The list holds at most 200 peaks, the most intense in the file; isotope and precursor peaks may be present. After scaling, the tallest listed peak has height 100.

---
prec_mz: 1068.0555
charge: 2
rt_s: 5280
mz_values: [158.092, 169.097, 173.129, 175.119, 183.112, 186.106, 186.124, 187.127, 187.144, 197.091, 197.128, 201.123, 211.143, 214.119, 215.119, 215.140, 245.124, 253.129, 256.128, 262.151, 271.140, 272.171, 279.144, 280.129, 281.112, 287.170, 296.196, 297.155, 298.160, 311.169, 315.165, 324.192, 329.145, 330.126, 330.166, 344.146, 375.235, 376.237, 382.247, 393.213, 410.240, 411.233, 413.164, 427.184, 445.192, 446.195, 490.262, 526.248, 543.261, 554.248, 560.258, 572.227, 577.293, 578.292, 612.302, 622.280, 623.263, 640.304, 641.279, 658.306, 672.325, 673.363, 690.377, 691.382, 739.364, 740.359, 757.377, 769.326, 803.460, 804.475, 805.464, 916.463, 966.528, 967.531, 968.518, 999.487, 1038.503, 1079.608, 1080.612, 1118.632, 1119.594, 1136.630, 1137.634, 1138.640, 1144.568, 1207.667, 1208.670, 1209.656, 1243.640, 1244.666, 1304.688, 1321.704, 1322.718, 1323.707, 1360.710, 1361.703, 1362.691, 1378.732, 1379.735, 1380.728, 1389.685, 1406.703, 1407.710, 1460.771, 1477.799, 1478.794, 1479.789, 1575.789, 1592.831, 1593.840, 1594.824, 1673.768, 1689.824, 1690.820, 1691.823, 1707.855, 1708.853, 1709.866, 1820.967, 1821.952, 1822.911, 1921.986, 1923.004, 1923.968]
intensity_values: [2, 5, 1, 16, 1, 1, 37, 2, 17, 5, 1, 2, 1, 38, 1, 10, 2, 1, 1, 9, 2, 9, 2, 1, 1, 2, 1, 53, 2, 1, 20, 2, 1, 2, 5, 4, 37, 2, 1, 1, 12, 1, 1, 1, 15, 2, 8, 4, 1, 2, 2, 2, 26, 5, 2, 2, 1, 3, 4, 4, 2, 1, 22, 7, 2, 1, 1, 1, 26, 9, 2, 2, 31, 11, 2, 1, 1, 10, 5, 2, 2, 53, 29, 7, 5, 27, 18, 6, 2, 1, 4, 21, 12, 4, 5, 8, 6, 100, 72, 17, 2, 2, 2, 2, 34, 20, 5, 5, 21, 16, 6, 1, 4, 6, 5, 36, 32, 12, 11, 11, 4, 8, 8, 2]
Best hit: no confident match

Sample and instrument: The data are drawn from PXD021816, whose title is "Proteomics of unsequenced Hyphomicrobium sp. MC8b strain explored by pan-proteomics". The sample was taken from Hyphomicrobium sp. MC8b. Conditions of this sample: strain: MC8b; material: cells; medium: mineral minimal medium; time: exponential phase; genome: PRJEB40967. Proteins were proteolysed with trypsin. Analysis was carried out on Q Exactive HF.